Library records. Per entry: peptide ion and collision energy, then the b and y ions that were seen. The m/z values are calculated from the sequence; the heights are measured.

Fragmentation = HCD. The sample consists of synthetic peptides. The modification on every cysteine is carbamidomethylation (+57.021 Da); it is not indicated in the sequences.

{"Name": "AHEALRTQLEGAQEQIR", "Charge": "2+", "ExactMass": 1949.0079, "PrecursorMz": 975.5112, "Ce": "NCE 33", "mass_to_charge": [175.119,209.103,288.203,338.146,409.183,416.262,522.267,639.333,678.368,703.363,767.884,801.421,806.942,831.913,888.455,907.474,930.464,1020.559,1043.548,1149.601,1171.607,1272.654,1277.660,1405.718,1534.761], "I": [881,576,82,505,294,411,223,176,247,165,282,999,999,270,106,94,200,94,188,576,118,540,200,71,188], "ion": ["y1","b2","y2","b3","b4","y3","b5","b12^2","b6","b13^2","b14^2","y7","y14^2","b15^2","b16^2","b8","y8","b9","y9","b10","y10","y11","b12","b13","b14"]}

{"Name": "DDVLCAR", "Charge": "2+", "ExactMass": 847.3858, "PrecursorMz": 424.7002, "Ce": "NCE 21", "mass_to_charge": [175.119,231.061,246.156,260.139,309.673,330.130,406.187,443.214,519.271,618.339], "I": [20,300,50,20,120,270,500,30,999,340], "ion": ["y1","b2","y2","y4^2","y5^2","b3","y3","b4","y4","y5"]}

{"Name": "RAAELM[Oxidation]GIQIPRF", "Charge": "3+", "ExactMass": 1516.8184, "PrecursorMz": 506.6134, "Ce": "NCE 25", "mass_to_charge": [166.086,210.124,266.666,271.158,322.187,330.695,344.676,373.187,387.237,419.240,428.225,429.729,489.266,493.758,532.324,541.309,550.300,660.383,681.366,688.345,745.366,773.467,830.488,858.450,986.509], "I": [30,40,20,30,40,40,340,300,20,430,130,100,40,60,270,400,20,999,20,230,490,30,210,80,50], "ion": ["y1","y3^2","y4^2","b5^2","y2","y5^2","b6^2","b7^2","y6^2","y3","b4","b8^2","y8^2","b9^2","y4","b5","b10^2","y5","y12^2","b6","b7","y6","y7","b8","b9"]}

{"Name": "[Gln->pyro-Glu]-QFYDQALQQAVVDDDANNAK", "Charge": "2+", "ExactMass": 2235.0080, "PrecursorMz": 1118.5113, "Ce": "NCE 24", "mass_to_charge": [147.113,218.150,332.193,422.171,446.236,517.273,537.198,632.300,665.257,736.294,747.327,849.378,862.354,907.929,961.422,977.436,1060.491,1105.495,1131.528,1176.532,1259.586,1275.600,1387.645,1500.729,1571.766], "I": [30,50,40,50,50,50,90,70,300,999,80,260,440,20,569,50,310,150,380,390,260,80,250,120,60], "ion": ["y1","y2","y3","b3","y4","y5","b4","y6","b5","b6","y7","b7","y8","y17^2","y9","b8","y10","b9","y11","b10","y12","b11","y13","y14","y15"]}

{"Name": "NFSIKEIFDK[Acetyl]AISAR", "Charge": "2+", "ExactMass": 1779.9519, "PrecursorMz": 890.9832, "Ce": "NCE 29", "mass_to_charge": [175.119,246.156,262.119,333.188,349.151,446.272,462.235,517.309,590.330,660.370,687.415,716.912,719.372,760.428,802.442,832.456,833.962,949.510,1062.594,1094.552,1191.637,1319.732,1432.816,1519.848], "I": [140,50,899,390,260,50,40,120,40,350,500,120,350,330,340,160,150,899,659,60,999,669,130,150], "ion": ["y1","y2","b2","y3","b3","y4","b4","y5","b5","y11^2","y6","y12^2","b6","y13^2","y7","b7","y14^2","y8","y9","b9","y10","y11","y12","y13"]}

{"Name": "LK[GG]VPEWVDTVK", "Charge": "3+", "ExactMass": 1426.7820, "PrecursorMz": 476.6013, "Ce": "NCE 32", "mass_to_charge": [147.113,246.181,276.679,281.166,347.229,356.229,374.205,455.298,462.256,487.253,552.350,561.324,681.393,747.404,867.472,876.446,973.499], "I": [260,150,50,30,300,250,30,829,899,90,80,999,470,659,170,110,120], "ion": ["y1","y2","b4^2","y5^2","y3","b2","y6^2","b3","y4","y8^2","b4","y5","b5","y6","b6","y7","y8"]}

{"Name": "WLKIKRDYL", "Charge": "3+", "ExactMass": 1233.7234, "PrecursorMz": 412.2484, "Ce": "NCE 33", "mass_to_charge": [132.102,295.165,300.171,347.698,404.240,468.287,470.790,524.829,541.350,566.293,694.388,807.472,935.567], "I": [190,90,30,30,140,430,40,410,20,190,709,999,100], "ion": ["y1","y2","b2","y5^2","y6^2","y7^2","b7^2","y8^2","b4","y4","y5","y6","y7"]}

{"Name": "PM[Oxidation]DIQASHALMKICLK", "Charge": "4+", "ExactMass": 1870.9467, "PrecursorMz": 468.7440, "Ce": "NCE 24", "mass_to_charge": [147.113,245.095,260.197,267.159,331.207,360.122,371.881,396.727,400.891,420.228,424.570,447.221,473.206,484.219,488.788,504.951,533.312,540.761,543.293,557.317,575.954,592.305,600.833,606.281,636.352,661.407,670.328,672.302,700.381,792.447,905.531], "I": [333,67,333,166,67,100,133,67,133,233,100,67,366,166,233,100,366,366,200,599,166,400,500,166,999,100,100,100,166,67,33], "ion": ["y1","b2","y2","y4^2","y5^2","b3","y9^3","y6^2","y10^3","y3","y11^3","b12^3","b4","b9^2","y8^2","y13^3","y4","b10^2","y14^3","y9^2","b15^3","y15^3","y10^2","b11^2","y11^2","y5","b12^2","b6","y12^2","y6","y7"]}

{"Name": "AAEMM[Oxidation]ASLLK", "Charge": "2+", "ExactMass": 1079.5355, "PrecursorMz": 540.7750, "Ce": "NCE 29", "mass_to_charge": [143.081,147.113,260.197,272.124,339.696,373.281,403.165,405.217,460.313,469.738,505.256,531.350,550.200,678.385,809.426,938.469,1009.506], "I": [959,350,260,450,140,130,40,300,270,90,170,529,30,679,999,859,80], "ion": ["b2","y1","y2","b3","y6^2","y3","b4","y7^2","y4","y8^2","y9^2","y5","b5","y6","y7","y8","y9"]}

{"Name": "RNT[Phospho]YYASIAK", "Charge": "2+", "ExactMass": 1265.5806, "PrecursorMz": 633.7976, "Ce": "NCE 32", "mass_to_charge": [147.113,218.150,271.151,331.234,418.266,452.165,489.303,778.292,815.430,849.329,936.361,1049.445,1120.482], "I": [789,999,120,120,160,110,120,260,370,410,230,110,270], "ion": ["y1","y2","b2","y3","y4","b3","y5","b5","y7","b6","b7","b8","b9"]}

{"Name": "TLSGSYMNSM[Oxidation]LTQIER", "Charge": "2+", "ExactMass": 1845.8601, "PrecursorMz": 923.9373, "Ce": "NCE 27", "mass_to_charge": [175.119,215.139,304.162,417.246,545.304,646.352,759.436,816.871,906.471,993.503,1107.546,1238.587,1401.650,1488.682,1545.704,1632.736], "I": [378,378,270,540,324,729,540,216,351,513,999,999,675,243,324,648], "ion": ["y1","b2","y2","y3","y4","y5","y6","y14^2","y7","y8","y9","y10","y11","y12","y13","y14"]}

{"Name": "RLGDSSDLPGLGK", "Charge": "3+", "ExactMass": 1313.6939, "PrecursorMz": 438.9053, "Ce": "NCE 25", "mass_to_charge": [147.113,204.134,236.150,265.140,270.192,292.692,317.218,366.170,374.240,442.241,471.293,529.273,584.377,616.305,699.404,731.332,786.436,844.416], "I": [20,60,370,20,20,40,40,20,140,130,999,130,110,60,150,999,20,160], "ion": ["y1","y2","y5^2","b5^2","b2","y6^2","y3","b7^2","y4","b4","y5","b5","y6","b6","y7","b7","y8","b8"]}

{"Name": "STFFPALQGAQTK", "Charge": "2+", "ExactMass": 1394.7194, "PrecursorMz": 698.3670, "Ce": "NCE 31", "mass_to_charge": [147.113,189.087,248.160,336.155,376.219,447.256,457.259,483.224,504.278,530.793,632.336,745.420,816.457,913.510,1060.579,1207.647], "I": [130,40,40,210,20,20,380,40,90,130,80,100,100,999,140,40], "ion": ["y1","b2","y2","b3","y3","y4","y9^2","b4","y5","y10^2","y6","y7","y8","y9","y10","y11"]}

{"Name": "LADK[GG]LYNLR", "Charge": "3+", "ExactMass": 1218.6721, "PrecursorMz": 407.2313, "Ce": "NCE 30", "mass_to_charge": [175.119,185.128,271.650,283.158,288.203,300.155,402.246,460.769,518.283,542.293,553.801,565.309,655.377,678.393,920.531], "I": [200,150,20,20,180,40,609,50,20,90,20,999,70,609,30], "ion": ["y1","b2","b4^2","y4^2","y2","b3","y3","y6^2","y7^2","b4","y8^2","y4","b5","y5","y6"]}